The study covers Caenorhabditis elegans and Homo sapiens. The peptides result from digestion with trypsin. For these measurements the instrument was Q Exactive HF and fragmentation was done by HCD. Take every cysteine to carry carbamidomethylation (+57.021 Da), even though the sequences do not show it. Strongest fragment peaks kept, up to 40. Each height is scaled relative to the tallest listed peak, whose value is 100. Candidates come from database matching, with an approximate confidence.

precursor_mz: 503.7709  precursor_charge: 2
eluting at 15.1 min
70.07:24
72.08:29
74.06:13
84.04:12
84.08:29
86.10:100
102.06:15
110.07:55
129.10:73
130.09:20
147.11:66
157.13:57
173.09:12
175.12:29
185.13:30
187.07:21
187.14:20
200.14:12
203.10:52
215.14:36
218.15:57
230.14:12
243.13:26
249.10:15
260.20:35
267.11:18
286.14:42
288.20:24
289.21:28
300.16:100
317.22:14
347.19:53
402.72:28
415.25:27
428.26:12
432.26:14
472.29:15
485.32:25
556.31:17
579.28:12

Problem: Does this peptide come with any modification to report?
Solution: Modifications to report: none.

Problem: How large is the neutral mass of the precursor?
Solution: 1005.527 Da, from (m/z − 1.00728) × 2.

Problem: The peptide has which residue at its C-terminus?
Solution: S = serine.

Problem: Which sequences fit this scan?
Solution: AIEHGAKPPS, probability 0.98

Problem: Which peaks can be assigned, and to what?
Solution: 70.07 (imm(P)); 84.04 (imm(E-H2O)); 84.08 (imm(K-NH3)); 86.10 (imm(L/I)); 102.06 (imm(E)); 110.07 (imm(H)); 157.13 (a2); 185.13 (b2); 200.14 (internal-AK); 203.10 (y2); 215.14 (internal-IE-CO); 243.13 (internal-IE); 249.10 (internal-EH-H2O); 267.11 (internal-EH); 300.16 (y3); 347.19 (y7 2+); 556.31 (y6); 579.28 (b6)

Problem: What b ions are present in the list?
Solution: b2 and b6.